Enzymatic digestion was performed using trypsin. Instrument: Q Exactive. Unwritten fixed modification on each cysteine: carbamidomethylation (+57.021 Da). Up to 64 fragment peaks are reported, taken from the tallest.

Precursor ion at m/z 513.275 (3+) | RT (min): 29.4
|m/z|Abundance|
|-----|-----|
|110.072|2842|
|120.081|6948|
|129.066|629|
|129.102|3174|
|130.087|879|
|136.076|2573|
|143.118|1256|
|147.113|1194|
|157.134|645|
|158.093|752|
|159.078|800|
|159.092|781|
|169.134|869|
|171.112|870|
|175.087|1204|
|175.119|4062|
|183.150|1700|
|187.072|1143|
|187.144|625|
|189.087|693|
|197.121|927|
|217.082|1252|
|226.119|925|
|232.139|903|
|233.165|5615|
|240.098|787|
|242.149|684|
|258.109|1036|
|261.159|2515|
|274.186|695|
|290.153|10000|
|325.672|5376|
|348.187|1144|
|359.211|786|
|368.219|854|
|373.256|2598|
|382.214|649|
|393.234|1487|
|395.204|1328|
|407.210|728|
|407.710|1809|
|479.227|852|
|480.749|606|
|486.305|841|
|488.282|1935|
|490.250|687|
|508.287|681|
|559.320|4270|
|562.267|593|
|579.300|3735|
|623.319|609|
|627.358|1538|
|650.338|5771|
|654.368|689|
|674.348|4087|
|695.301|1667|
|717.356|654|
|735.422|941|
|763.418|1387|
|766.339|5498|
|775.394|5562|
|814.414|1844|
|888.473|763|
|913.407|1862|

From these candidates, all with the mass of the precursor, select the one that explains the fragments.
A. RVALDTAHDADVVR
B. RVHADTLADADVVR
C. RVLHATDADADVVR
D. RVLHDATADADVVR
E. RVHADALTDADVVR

Candidate E. In terms of matched b and y ions, the counts are 7 for A, 11 for B, 7 for C, 7 for D and 17 for E.

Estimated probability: 99%
Fragment matches: 110.07 [imm H]; 120.08 [b2-NH3²⁺]; 158.09 [y1-NH3]; 175.12 [y1]; 187.07 [internal AD]; 189.09 [internal TD-CO]; 197.12 [b3²⁺]; 217.08 [internal TD]; 258.11 [internal ADA]; 274.19 [y2]; 290.15 [b5²⁺]; 325.67 [b6²⁺]; 373.26 [y3]; 382.21 [b7²⁺]; 393.23 [b3]; 488.28 [y4]; 490.25 [b9²⁺]; 559.32 [y5]; 579.30 [b5]; 650.34 [b6]; 674.35 [y6]; 735.42 [a7]; 763.42 [b7]; 775.39 [y7]; 888.47 [y8]